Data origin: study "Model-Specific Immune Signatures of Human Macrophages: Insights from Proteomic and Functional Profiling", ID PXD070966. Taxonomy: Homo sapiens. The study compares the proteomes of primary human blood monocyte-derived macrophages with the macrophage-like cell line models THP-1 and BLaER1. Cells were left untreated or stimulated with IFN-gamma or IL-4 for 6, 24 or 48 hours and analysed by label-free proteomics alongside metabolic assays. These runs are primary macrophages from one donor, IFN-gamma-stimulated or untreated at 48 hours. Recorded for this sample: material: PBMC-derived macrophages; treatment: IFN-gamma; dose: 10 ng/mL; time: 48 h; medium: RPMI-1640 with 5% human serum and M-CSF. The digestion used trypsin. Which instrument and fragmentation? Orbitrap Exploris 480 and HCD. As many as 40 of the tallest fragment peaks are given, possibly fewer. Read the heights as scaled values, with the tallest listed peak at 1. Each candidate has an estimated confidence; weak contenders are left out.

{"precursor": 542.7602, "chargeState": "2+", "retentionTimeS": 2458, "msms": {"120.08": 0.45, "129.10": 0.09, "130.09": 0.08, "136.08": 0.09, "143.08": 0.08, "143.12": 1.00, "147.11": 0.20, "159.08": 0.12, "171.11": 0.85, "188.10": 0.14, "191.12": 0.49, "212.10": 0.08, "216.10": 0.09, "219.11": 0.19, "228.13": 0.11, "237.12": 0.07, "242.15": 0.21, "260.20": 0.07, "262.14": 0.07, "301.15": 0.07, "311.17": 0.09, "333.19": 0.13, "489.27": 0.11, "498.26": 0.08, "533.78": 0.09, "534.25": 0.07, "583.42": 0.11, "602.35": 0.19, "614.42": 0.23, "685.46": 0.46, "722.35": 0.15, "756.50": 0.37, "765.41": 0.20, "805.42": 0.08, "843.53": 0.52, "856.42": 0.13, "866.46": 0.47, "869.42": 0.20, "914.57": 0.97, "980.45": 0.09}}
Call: NTFM[Oxidation]EIWK 0.99
Formula: C50H73N11O14S; Calculated mass: 1083.5059 Da; Precursor error: -0.1 ppm; Intensity explained: 18%; From protein: Adenosine deaminase 2 (ADA2, Q9NZK5); Species: Homo sapiens; Residues whose order the peaks leave open: N1-T2, M4-I6
Matched peaks: 120.08 [imm(F)], 147.11 [y1], 869.42 [y6], 722.35 [y5], 188.10 [a2], 333.19 [y2], 216.10 [b2], 129.10 [y1-H2O], 130.09 [y1-NH3], 805.42 [y6-CH4SO], 534.25 [prec-NH3 2+]
Another precursor seems to contribute: AVASAAAALVLK/2 at m/z 542.84, with 171.11 [b2], 242.15 [b3], 260.20 [y2], 614.42 [y6], 685.46 [y7], 756.50 [y8], 843.53 [y9], 914.57 [y10]